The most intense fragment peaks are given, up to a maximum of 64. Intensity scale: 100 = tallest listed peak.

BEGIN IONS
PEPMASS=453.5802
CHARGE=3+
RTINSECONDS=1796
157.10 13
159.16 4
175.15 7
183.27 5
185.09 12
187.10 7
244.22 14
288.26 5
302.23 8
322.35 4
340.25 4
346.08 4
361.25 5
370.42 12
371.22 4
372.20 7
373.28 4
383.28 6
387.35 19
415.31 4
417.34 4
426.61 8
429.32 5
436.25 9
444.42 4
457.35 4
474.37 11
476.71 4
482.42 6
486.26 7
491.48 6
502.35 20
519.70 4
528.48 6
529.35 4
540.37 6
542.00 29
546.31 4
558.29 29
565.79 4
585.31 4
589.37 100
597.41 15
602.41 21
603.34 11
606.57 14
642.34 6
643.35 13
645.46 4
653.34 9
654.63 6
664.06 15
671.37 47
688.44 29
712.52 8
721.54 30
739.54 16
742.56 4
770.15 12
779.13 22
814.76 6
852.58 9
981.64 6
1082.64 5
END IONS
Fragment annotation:
y1 +R	175.15
y2 +L	288.26
y3 +V	387.35
y4 +D	502.35
y5 +S	589.37
y6 +V	688.44
b4	372.20
b6 +GE	558.29
b7 +I	671.37
y1-H2O	157.10
b7-H2O	653.34
Best match: GKADGEIVSDVLR (confidence 99%)
Modifications: none
Formula: C57H99N17O21
Bond coverage: 8 of 12
Stretches of unproven order: G1-D4, G5-E6

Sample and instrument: The sample: run type: fraction series; organism: Candidatus Nanohaloarchaeum antarcticus with Halorubrum lacusprofundi (enrichment co-culture); material: cells (whole cell protein extract); extract: SDS-PAGE gel slice, in-gel trypsin digest; fraction: gel slice 95-175 kDa. The protein sample was treated with trypsin for digestion. MS/MS acquired on Orbitrap Fusion Lumos. Fragment masses are of low resolution, good to about 0.5 m/z.